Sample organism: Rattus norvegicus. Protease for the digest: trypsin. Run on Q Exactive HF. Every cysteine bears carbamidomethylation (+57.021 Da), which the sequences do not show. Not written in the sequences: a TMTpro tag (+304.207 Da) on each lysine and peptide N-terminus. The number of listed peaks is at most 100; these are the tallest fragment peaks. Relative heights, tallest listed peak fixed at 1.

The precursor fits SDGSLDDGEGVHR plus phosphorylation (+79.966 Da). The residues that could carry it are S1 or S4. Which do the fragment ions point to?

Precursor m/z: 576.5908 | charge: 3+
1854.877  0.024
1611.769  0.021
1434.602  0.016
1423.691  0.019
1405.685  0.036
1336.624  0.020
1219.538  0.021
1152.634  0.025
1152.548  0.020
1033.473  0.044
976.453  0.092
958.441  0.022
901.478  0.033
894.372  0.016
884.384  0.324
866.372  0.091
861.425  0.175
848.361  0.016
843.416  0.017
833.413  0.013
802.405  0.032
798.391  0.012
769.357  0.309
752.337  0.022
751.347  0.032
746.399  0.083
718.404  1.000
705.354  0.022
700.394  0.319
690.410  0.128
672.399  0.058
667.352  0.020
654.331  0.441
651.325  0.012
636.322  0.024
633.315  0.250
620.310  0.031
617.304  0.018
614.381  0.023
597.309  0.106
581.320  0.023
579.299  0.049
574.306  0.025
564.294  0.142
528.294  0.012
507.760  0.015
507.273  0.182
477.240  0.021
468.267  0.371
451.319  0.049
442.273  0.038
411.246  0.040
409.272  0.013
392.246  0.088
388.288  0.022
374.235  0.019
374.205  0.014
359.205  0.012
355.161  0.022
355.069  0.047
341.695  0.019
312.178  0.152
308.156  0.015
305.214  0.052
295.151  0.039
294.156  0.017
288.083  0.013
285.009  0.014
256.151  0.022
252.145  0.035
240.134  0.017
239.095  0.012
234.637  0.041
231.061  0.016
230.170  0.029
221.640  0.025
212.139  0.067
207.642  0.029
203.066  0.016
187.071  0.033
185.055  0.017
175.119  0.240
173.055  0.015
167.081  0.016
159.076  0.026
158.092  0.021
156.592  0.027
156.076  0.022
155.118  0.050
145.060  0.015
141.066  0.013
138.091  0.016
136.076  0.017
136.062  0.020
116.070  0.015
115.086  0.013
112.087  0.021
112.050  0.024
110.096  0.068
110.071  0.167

The modified residue is S4: SDGS(+79.97)LDDGEGVHR. Looking at b1 at 392.246, b2 at 507.273 and b3 at 564.294, the match is with S4, not with S1.

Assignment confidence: confident
Marked peaks: 175.12 is y1, 312.18 is y2, 156.59 is y2(2+), 411.25 is y3, 468.27 is y4, 234.64 is y4(2+), 597.31 is y5, 654.33 is y6, 769.36 is y7, 884.38 is y8, 392.25 is b1, 507.27 is b2, 564.29 is b3, 158.09 is y1-NH3, 295.15 is y2-NH3, 579.30 is y5-H2O, 636.32 is y6-H2O, 751.35 is y7-H2O, 752.34 is y7-NH3, 866.37 is y8-H2O, 633.32 is b4-H3PO4, 746.40 is b5-H3PO4, 861.43 is b6-H3PO4, 976.45 is b7-H3PO4, 1033.47 is b8-H3PO4, 1219.54 is b10-H3PO4, 145.06 is int. DG-CO, 159.08 is int. GE-CO, 173.06 is int. DG, 187.07 is int. GE, 203.07 is int. DD-CO, 231.06 is int. DD, 288.08 is int. DDG, 294.16 is int. GVH, 110.07 is immonium H, 112.09 is immonium R-NH3, 305.21 is intact tag